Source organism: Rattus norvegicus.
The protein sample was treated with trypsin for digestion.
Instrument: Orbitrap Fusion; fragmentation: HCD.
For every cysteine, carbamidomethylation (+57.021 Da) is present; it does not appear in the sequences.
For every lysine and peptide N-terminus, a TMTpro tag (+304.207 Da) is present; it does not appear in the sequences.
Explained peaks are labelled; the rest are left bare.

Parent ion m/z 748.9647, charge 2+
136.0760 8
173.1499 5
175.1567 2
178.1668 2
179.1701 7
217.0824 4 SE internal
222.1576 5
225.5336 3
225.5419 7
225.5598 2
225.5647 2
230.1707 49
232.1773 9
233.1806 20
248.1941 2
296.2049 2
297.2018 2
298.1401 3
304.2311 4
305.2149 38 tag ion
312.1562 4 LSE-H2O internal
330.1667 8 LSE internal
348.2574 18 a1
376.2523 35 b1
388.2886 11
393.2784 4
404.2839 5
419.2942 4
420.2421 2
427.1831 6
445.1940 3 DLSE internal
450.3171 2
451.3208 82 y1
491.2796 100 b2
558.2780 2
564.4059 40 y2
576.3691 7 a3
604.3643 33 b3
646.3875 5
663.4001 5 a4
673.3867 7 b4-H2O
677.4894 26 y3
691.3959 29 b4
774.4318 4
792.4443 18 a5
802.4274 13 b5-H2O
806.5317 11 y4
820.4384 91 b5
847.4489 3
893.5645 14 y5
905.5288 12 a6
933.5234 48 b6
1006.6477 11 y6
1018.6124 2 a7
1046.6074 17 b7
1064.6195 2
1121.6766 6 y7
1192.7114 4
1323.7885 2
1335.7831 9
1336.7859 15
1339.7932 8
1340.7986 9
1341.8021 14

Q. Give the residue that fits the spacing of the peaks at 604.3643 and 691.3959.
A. The residue mass of serine (S) is 87.0320, which matches the gap of 87.0316.

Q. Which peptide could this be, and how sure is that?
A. ADLSELLK (confidence 85%); else ADISEILK (confidence 10%)

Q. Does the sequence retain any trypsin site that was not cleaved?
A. No, none.

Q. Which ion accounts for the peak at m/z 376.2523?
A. The peak at m/z 376.2523 is assigned to b1, which represents the first residue (A), charge 1+.

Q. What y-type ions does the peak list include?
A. y1, y2, y3, y4, y5, y6 and y7.

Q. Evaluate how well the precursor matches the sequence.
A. Since the calculated m/z is 748.9626, the error works out to +2.8 ppm.